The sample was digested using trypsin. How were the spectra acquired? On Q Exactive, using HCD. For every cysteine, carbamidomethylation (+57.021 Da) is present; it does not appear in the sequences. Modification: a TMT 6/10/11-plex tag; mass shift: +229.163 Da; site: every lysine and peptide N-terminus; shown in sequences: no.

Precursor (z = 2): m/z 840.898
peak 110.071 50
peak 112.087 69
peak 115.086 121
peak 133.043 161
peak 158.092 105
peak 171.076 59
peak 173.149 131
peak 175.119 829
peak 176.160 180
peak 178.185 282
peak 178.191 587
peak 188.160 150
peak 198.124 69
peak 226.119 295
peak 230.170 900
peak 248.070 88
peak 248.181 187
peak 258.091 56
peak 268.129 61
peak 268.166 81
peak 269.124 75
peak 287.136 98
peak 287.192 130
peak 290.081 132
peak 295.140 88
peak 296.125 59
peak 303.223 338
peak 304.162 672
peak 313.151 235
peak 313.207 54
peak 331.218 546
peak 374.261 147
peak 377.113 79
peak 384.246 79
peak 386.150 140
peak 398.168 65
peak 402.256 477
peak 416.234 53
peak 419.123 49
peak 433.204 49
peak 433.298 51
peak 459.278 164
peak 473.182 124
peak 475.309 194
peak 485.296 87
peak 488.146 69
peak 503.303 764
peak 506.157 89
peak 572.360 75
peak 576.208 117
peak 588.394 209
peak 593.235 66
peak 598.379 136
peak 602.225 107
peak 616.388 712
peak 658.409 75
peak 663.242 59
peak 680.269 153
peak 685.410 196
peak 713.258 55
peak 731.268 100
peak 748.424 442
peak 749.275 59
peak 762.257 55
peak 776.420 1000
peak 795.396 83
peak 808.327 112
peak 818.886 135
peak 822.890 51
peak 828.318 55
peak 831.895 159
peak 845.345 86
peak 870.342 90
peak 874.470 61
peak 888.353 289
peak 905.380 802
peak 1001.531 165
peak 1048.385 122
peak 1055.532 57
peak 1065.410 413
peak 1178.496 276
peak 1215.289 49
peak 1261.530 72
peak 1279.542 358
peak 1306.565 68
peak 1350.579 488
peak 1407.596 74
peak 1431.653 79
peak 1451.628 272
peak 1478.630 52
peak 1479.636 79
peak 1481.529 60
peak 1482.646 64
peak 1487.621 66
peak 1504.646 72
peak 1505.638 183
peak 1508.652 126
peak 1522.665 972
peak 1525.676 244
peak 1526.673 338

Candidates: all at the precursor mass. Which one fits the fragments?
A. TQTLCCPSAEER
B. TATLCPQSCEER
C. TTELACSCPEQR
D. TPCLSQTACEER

Answer: B (TATLCPQSCEER).

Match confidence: 99%
Ion assignments: 175.119 y1, 304.162 y2, 433.204 y3, 593.235 y4, 680.269 y5, 808.327 y6, 905.380 y7, 1065.410 y8, 1178.496 y9, 1279.542 y10, 1350.579 y11, 331.218 b1, 402.256 b2, 503.303 b3, 616.388 b4, 776.420 b5, 1001.531 b7, 158.092 y1-NH3, 287.136 y2-NH3, 576.208 y4-NH3, 663.242 y5-NH3, 888.353 y7-NH3, 1048.385 y8-NH3, 1261.530 y10-H2O, 384.246 b2-H2O, 485.296 b3-H2O, 598.379 b4-H2O, 303.223 a1, 374.261 a2, 475.309 a3, 588.394 a4, 748.424 a5, 831.895 p-H2O(2+), 198.124 int. PQ-CO, 226.119 int. PQ, 248.070 int. SC, 258.091 int. CP, 290.081 int. CE, 295.140 int. PQS-H2O, 313.151 int. PQS, 377.113 int. SCE, 386.150 int. CPQ, 419.123 int. CEE, 473.182 int. CPQS, 506.157 int. SCEE, 602.225 int. PQSCE, 731.268 int. PQSCEE, 112.087 imm(R-NH3), 133.043 imm(C(cam)), 230.170 intact tag